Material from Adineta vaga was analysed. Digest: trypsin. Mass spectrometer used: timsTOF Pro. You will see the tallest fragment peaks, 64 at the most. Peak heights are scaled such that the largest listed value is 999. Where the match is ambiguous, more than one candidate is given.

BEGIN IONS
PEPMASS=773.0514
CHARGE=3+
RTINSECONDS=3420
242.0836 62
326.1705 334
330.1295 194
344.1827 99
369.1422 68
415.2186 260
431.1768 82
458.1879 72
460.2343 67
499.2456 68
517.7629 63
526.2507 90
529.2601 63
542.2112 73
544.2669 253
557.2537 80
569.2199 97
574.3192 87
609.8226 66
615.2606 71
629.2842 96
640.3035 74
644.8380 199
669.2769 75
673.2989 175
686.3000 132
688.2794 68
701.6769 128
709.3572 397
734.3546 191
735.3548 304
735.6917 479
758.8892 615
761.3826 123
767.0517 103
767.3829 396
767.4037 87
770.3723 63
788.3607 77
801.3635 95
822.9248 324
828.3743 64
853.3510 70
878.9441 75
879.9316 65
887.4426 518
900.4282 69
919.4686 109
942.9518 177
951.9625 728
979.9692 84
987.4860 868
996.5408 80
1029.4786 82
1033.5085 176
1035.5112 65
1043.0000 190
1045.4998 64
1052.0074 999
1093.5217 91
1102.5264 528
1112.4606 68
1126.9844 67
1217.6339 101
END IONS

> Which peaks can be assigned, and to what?
- 326.1705: b3-H2O
- 330.1295: internal EAE
- 344.1827: b3
- 415.2186: b4
- 431.1768: internal TEAE
- 458.1879: internal AEEQ
- 460.2343: y7++
- 526.2507: b5-H2O
- 544.2669: b5
- 574.3192: y5
- 644.8380: y11++
- 673.2989: b6
- 701.6769: y18+++
- 709.3572: y12++
- 734.3546: y6
- 735.3548: y19+++
- 735.6917: y19+++ 13C
- 758.8892: y13++
- 767.0517: parent-H2O+++
- 767.3829: parent-NH3+++
- 801.3635: b7
- 822.9248: y14++
- 878.9441: y15-NH3++
- 887.4426: y15++
- 900.4282: b8
- 919.4686: y7
- 942.9518: y16-H2O++
- 951.9625: y16++
- 987.4860: y17++
- 1029.4786: b9
- 1033.5085: y8
- 1043.0000: y18-H2O++
- 1052.0074: y18++
- 1093.5217: y19-H2O++
- 1102.5264: y19++
- 1217.6339: y10

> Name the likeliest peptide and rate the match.
LTEAEEQVEAALNK[+57.0215]C[+57.0215]NALEK
Conf.: 90%